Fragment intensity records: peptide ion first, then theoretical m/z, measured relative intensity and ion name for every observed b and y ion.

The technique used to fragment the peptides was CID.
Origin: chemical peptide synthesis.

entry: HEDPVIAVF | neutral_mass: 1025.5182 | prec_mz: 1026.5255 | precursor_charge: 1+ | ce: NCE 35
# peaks
382.14 7 b3
449.28 1 y4
479.19 1 b4
548.34 1 y5
578.26 10 b5
645.40 11 y6
691.34 28 b6
760.42 1 y7
762.38 44 b7
861.45 100 b8
889.47 1 y8

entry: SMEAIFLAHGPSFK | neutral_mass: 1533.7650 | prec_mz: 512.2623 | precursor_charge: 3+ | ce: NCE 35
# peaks
147.11 1 y1
191.11 6 y3++
219.08 7 b2
268.15 1 y5++
294.18 1 y2
336.68 1 y6++
348.12 2 b3
372.20 1 y7++
381.21 1 y3
419.16 1 b4
428.74 2 y8++
478.27 1 y4
500.75 1 b9++
502.27 7 y9++
529.26 1 b10++
532.24 1 b5
535.29 1 y5
558.81 5 y10++
577.79 1 b11++
594.33 12 y11++
621.30 1 b12++
658.85 100 y12++
672.35 1 y6
679.31 1 b6
694.84 1 b13++
724.37 2 y13++
743.38 1 y7
792.40 1 b7
856.47 1 y8
863.43 1 b8
1003.54 1 y9
1057.51 1 b10
1241.60 1 b12

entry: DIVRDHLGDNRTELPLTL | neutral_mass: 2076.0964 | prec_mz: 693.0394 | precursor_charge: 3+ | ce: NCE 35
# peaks
229.12 3 b2
233.15 8 y2
300.16 1 b5++
328.19 2 b3
346.23 1 y3
368.69 3 b6++
425.23 9 b7++
443.29 10 y4
453.74 2 b8++
484.29 1 b4
511.26 14 b9++
556.37 3 y5
568.28 14 b10++
586.32 2 y10++
599.31 7 b5
614.83 5 y11++
646.33 7 b11++
671.37 33 y12++
685.41 2 y6
736.37 6 b6
761.37 8 b13++
786.46 3 y7
797.42 2 y14++
817.92 73 b14++
866.44 4 b15++
875.47 4 y15++
906.48 1 b8
922.98 100 b16++
925.00 9 y16++
942.56 19 y8
973.51 31 b17++
981.54 4 y17++
1021.51 6 b9
1056.60 4 y9
1135.55 1 b10
1171.63 1 y10
1228.65 2 y11
1341.74 1 y12